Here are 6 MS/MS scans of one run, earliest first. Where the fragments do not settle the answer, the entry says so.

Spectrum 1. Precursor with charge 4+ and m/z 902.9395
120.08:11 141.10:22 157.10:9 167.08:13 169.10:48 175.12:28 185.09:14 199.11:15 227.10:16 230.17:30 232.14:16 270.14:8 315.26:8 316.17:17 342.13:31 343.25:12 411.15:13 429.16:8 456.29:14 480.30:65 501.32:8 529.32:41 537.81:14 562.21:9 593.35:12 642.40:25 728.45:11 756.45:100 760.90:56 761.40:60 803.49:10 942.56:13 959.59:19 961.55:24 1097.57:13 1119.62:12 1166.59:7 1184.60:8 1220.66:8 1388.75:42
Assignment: (+229.16)-IGELNPEDSMSPSVEASDPYADDPIRHPALR as its M+1 isotope, probability 30%; alternatively anything else, probability 70%
Neutral mass: 3607.729 Da (M+1 peak)
Peak labels: 141.10 int PA-CO, 157.10 int SP-CO, 167.08 int SP-H2O, 169.10 int PA, 175.12 y1, 185.09 int SP, 199.11 int PE-CO, 227.10 int PE, 230.17 intact tag, 315.26 a1, 342.13 int PED, 343.25 b1, 429.16 int PEDS, 456.29 y4, 480.30 y8^2, 501.32 a3, 529.32 b3, 537.81 y9^2, 562.21 int PYADD, 593.35 y5, 642.40 b4, 728.45 a5, 756.45 b5, 760.90 y13^2, 761.40 y13^2+i, 942.56 y8-NH3, 959.59 y8, 1097.57 b8, 1166.59 b9-H2O, 1184.60 b9

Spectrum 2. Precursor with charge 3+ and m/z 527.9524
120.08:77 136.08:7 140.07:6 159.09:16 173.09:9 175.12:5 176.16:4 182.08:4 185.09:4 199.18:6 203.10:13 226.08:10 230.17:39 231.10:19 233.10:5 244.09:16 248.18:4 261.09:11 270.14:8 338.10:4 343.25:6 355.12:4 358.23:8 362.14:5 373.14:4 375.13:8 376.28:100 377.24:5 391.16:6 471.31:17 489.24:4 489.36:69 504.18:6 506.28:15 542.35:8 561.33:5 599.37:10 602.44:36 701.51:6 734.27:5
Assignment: TEMENEFVLIK(+229.16), probability 99%
Modifications: a TMT 6/10/11-plex tag on K11
Theoretical neutral mass: 1580.8323 Da
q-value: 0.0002
Neutral mass: 1580.835 Da
Peak labels: 120.08 imm F, 203.10 a2, 226.08 int EN-H2O, 230.17 intact tag, 231.10 b2, 233.10 int EM-CO, 244.09 int EN, 261.09 int EM, 355.12 int ENE-H2O, 362.14 b3, 373.14 int ENE, 375.13 int MEN, 376.28 y1, 391.16 int NEF, 489.36 y2, 504.18 int EMEN, 602.44 y3, 701.51 y4, 734.27 b6

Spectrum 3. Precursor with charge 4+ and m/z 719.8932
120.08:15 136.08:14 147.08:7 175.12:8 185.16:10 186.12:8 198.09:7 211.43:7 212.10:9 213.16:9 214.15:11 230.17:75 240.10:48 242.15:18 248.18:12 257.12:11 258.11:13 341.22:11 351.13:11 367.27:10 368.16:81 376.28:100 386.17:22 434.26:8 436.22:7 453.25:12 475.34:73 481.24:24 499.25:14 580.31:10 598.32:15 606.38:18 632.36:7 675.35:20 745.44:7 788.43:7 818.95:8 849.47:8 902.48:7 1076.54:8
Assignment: EQQIVIQSSGGLSK(+229.16)DDIENMVK(+229.16), probability 90%
Modifications: a TMT 6/10/11-plex tag on K14 and a TMT 6/10/11-plex tag on K22
Theoretical neutral mass: 2875.5367 Da
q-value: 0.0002
Neutral mass: 2875.544 Da
Peak labels: 185.16 int IV-CO, 213.16 int IV, 214.15 int QI-CO, 230.17 intact tag, 240.10 b2-H2O, 242.15 int QI, 257.12 int QQ, 258.11 b2, 341.22 int QIV, 368.16 b3-H2O, 376.28 y1, 386.17 b3, 475.34 y2, 481.24 b4-H2O, 499.25 b4, 580.31 b5-H2O, 598.32 b5, 606.38 y3, 675.35 int SK(+229.16)DD, 818.95 y10^2, 849.47 y5

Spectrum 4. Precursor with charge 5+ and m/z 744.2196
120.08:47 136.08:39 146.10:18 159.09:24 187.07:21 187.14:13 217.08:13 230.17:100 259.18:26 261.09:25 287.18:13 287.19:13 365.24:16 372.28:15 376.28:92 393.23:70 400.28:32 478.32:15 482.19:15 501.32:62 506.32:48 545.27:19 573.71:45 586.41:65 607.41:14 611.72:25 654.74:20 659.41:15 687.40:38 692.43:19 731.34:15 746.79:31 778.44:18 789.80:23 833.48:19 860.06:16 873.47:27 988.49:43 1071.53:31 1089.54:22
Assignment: (+229.16)-GITWGEDTLM(+15.99)EYLENPK(+229.16)K(+229.16)YIPGTK(+229.16) as its M+1 isotope, probability 75%; alternatively (+229.16)-GITWGEDTLMEYLENPK(+229.16)K(+229.16)YIP(+15.99)GTK(+229.16) as its M+1 isotope, probability 20%
The site of the modification is ambiguous.
Neutral mass: 3716.062 Da (M+1 peak)
Peak labels, assuming the first: 136.08 imm Y, 159.09 imm W, 187.07 int GE, 217.08 int DT, 230.17 intact tag, 287.19 b1, 372.28 a2, 376.28 y1, 400.28 b2, 501.32 b3, 573.71 y9^3, 611.72 y10^3, 654.74 y11^3, 659.41 a4, 687.40 b4, 692.43 y12^3, 746.79 y13^3, 789.80 y14^3, 860.06 y9^2, 873.47 b6, 988.49 b7, 1071.53 b8-H2O, 1089.54 b8

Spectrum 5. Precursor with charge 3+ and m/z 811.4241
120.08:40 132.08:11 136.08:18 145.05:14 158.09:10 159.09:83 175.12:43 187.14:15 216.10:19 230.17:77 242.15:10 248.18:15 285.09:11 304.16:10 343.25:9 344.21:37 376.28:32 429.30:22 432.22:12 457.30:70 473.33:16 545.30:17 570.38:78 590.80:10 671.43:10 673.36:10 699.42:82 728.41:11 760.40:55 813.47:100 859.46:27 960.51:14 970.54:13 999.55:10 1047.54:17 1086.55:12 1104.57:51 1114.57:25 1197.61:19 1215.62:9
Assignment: (+229.16)-NLLENWDTLGSTVSQLQER, probability 99%
Modifications: a TMT 6/10/11-plex tag on the N-terminus
Theoretical neutral mass: 2431.2546 Da
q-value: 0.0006
Neutral mass: 2431.250 Da
Peak labels: 158.09 y1-NH3, 159.09 imm W, 175.12 y1, 216.10 int SQ, 230.17 intact tag, 242.15 int QL, 304.16 y2, 344.21 b1, 429.30 a2, 432.22 y3, 457.30 b2, 545.30 y4, 570.38 b3, 671.43 a4, 673.36 y5, 699.42 b4, 760.40 y6, 813.47 b5, 859.46 y7, 960.51 y8, 999.55 b6, 1047.54 y9, 1086.55 y10-H2O, 1104.57 y10, 1114.57 b7, 1197.61 b8-H2O, 1215.62 b8

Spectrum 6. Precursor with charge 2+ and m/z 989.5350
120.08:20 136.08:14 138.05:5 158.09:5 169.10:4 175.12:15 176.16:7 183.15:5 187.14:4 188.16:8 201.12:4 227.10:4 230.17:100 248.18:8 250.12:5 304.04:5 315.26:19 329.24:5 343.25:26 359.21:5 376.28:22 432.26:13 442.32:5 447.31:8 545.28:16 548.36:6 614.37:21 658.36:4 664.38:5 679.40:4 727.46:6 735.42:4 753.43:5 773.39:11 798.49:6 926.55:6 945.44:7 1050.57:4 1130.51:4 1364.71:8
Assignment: (+229.16)-IVGDLAQFMVQN(+0.98)GLSR, probability 95%
Modifications: a TMT 6/10/11-plex tag on the N-terminus and deamidation on N12
Theoretical neutral mass: 1977.0556 Da
Neutral mass: 1977.055 Da
Peak labels: 120.08 imm F, 158.09 y1-NH3, 175.12 y1, 230.17 intact tag, 315.26 a1, 343.25 b1, 432.26 y4, 442.32 b2, 614.37 b4, 727.46 b5, 798.49 b6, 926.55 b7

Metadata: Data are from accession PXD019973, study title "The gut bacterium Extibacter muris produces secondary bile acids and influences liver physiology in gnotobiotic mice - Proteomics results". Biological source: Mus musculus. Mice were colonized from birth with the minimal microbiota Oligo-MM with or without Extibacter muris and fed a low-fat or high-fat diet for eight weeks. Liver proteomes were measured by TMT-labelled untargeted proteomics to assess the effect of E. muris colonization. Liver lysed in urea/CHAPS buffer, desalted, TMT-10-plex labelled; nano-UPLC (C18, 150 min gradient) on Q Exactive HF; search against mouse UniProt in ProteomeDiscoverer 2.2. Recorded for this sample: material: liver. The proteins had been digested by trypsin. The data come from Q Exactive HF.